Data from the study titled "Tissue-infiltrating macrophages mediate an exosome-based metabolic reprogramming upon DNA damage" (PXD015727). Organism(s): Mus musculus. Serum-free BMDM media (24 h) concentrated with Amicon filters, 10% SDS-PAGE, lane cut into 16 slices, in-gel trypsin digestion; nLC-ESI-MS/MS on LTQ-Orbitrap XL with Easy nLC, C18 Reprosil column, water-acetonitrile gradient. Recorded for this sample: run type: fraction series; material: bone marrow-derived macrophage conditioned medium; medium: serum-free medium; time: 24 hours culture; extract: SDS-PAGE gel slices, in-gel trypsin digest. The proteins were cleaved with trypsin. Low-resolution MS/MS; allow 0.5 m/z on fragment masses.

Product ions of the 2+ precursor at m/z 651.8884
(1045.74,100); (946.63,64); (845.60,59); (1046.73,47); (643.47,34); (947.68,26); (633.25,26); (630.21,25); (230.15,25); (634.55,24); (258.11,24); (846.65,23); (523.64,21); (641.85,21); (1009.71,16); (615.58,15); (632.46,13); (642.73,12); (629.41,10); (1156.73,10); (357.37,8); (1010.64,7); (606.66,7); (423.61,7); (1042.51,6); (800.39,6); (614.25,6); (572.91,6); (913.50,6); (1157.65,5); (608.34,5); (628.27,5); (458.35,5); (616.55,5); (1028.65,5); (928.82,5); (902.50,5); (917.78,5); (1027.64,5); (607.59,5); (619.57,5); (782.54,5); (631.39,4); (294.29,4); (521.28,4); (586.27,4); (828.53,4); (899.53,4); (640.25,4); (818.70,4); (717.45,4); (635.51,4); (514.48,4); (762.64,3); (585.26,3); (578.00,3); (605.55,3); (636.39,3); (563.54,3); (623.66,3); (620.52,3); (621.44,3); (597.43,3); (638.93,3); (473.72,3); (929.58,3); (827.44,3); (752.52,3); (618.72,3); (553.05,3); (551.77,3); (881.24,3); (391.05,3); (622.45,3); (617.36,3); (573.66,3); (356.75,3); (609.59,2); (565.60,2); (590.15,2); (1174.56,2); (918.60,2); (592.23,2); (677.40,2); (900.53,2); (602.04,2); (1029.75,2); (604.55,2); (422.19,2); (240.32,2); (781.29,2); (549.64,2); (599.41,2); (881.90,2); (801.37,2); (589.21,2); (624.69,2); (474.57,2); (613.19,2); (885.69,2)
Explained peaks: 1045.74 -> y9, 946.63 -> y8, 845.60 -> y7, 1046.73 -> y9 13C, 947.68 -> y8 13C, 230.15 -> a2, 258.11 -> b2, 846.65 -> y7 13C, 523.64 -> y9++, 1009.71 -> b9, 1156.73 -> b10, 357.37 -> b3, 1010.64 -> b9 13C, 1157.65 -> b10 13C, 608.34 -> b6-H2O, 458.35 -> b4, 1028.65 -> y9-NH3, 782.54 -> b7, 294.29 -> y2, 828.53 -> y7-NH3, 1029.75 -> y9-NH3 13C, 240.32 -> b2-H2O
Assignment: [+57.0215]-TVVTPARVQFK
Certainty: 0.80
Alternative assignments: nothing close